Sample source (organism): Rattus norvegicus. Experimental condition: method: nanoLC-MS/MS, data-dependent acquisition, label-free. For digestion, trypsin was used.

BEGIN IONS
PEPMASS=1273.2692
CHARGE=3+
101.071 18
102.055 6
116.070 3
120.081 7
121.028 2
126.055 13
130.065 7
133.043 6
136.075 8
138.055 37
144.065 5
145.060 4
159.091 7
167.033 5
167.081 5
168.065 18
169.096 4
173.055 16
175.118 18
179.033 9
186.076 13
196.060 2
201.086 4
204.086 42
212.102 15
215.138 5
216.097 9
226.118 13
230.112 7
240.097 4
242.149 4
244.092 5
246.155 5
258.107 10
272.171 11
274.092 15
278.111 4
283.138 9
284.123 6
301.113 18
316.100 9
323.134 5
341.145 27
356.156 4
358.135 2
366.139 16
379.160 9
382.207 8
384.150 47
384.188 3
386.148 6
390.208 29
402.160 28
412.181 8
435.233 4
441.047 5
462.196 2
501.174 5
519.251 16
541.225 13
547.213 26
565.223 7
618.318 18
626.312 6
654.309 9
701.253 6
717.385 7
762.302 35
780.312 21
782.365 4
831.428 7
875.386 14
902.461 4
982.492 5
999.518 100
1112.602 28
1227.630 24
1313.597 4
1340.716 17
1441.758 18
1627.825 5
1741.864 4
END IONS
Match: (carb)-EQTYNTLLC(cam)PQDAELQENWTLDLPANVVEGSAR (prob. 0.90)
Modified residues: carbamylation on the N-terminus and carbamidomethylation on C9; Calculated monoisotopic mass: 3816.7901 Da; Precursor mass error: -1.1 ppm; Explained intensity: 73%; Cleavages seen: 20 of 32; Measured neutral mass: 3816.786 Da; Order not fixed by the main ion series: N5-T6, L7-E17, G30-S31
Peak labels: imm Q = 101.071, imm E = 102.055, imm C(cam) = 133.043, imm Y = 136.075, a(1) = 145.060, imm W = 159.091, PA internal = 169.096, b(1) = 173.055, y(1) = 175.118, AE internal = 201.086, QT-H2O internal = 212.102, TL internal = 215.138, NT internal = 216.097, PQ internal = 226.118, QT internal = 230.112, QE-H2O internal = 240.097, LQ internal = 242.149, QD internal = 244.092, y(2) = 246.155, QE internal = 258.107, YN internal = 278.111, PAN internal = 283.138, b(2) = 301.113, PQD internal = 341.145, TYN internal = 379.160, PANV internal = 382.207, b(3)-H2O = 384.150, C(cam)PQ internal = 386.148, y(4) = 390.208, b(3) = 402.160, PQDA internal = 412.181, C(cam)PQD internal = 501.174, y(5) = 519.251, PQDAE internal = 541.225, b(4)-H2O = 547.213, b(4) = 565.223, y(6) = 618.318, PQDAEL internal = 654.309, y(7) = 717.385, b(6)-H2O = 762.302, b(6) = 780.312, y(8) = 831.428, b(7)-H2O = 875.386, y(9) = 902.461, y(10)-NH3 = 982.492, y(10) = 999.518, y(11) = 1112.602, y(12) = 1227.630, y(13) = 1340.716, y(14) = 1441.758, y(15) = 1627.825, y(16) = 1741.864